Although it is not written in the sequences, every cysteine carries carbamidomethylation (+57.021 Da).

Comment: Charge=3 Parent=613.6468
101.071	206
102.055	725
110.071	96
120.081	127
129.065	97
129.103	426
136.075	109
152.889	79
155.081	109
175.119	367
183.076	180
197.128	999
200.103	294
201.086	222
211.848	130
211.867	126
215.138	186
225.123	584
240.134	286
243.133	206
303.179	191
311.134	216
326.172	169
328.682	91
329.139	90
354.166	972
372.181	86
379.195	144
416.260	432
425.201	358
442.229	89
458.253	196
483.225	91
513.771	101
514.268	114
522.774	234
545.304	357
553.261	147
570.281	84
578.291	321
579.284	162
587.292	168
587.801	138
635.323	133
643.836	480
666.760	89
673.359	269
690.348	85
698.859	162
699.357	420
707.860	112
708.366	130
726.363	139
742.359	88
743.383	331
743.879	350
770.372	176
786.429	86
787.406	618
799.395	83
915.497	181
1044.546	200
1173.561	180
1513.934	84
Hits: {"(-17.03)-QLEAQLEEKNQELQR": 0.99}
Modified residues: cyclisation to pyroglutamate on the N-terminus
Calculated monoisotopic mass: 1837.9170 Da
Mass error: +0.9 ppm
Ions assigned: 101.07 [imm(Q)] | 102.06 [imm(E)] | 175.12 [y1+] | 183.08 [EA-H2O internal] | 197.13 [a2+] | 200.10 [AQ internal] | 201.09 [EA internal] | 215.14 [LE-CO internal] | 225.12 [b2+] | 243.13 [LE internal] | 303.18 [y2+] | 326.17 [a3+] | 354.17 [b3+] | 416.26 [y3+] | 425.20 [b4+] | 442.23 [LEAQ internal] | 458.25 [y7++] | 513.77 [y8-H2O++] | 514.27 [y8-NH3++] | 522.77 [y8++] | 545.30 [y4+] | 553.26 [b5+] | 578.29 [y9-H2O++] | 587.29 [y9++] | 635.32 [y10-NH3++] | 643.84 [y10++] | 673.36 [y5+] | 698.86 [y11-H2O++] | 699.36 [y11-NH3++] | 707.86 [y11++] | 708.37 [y11++ isotope] | 743.38 [y12++] | 743.88 [y12++ isotope] | 770.37 [y6-NH3+] | 787.41 [y6+] | 799.40 [y13-NH3++] | 915.50 [y7+] | 1044.55 [y8+]

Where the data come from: Species in the dataset: Mus musculus and Rattus norvegicus. Proteins were proteolysed with trypsin.